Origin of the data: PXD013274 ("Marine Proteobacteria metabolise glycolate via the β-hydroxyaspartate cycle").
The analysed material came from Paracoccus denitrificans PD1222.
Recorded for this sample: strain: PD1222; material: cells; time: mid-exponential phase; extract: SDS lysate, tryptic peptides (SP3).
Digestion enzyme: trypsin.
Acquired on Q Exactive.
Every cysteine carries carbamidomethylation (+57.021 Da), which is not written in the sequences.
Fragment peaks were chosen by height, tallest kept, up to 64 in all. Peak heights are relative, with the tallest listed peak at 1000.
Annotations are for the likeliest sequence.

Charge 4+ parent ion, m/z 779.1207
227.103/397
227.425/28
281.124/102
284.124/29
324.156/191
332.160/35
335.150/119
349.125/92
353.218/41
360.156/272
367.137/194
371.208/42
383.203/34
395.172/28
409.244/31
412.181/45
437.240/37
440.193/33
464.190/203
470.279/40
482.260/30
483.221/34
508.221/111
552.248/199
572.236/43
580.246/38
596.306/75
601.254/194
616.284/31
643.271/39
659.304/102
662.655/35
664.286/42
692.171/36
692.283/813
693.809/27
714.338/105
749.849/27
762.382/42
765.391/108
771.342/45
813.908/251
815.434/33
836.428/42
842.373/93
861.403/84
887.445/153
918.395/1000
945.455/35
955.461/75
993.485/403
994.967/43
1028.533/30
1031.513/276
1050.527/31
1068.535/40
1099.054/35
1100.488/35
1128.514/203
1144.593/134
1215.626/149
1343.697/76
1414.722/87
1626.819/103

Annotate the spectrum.
y2	335.150
y4	601.254
y5	714.338
y6	861.403
y8	1031.513
y9	1144.593
y10	1215.626
y11	1343.697
y12	1414.722
y13 2+	765.391
y14	1626.819
y14 2+	813.908
y15 2+	887.445
y17 2+	993.485
y17 3+	662.655
b3	367.137
b4	464.190
b5 2+	281.124
b6	692.283
b7 2+	395.172
b8	918.395
b9 2+	508.221
b10	1128.514
b3-H2O	349.125
a6	664.286
internal PE	227.103
internal PDA	284.124
internal PEP	324.156
internal PDF	360.156
internal PDAQ	412.181
internal PEPL	437.240
internal PDAQA	483.221
internal PPMPE	552.248
internal PDFPD	572.236
internal PDAQAL	596.306
internal PDFPDA	643.271

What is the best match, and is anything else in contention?
HDNPPMPEPLPDFPDAQALIGFLHECR (prob. 99%)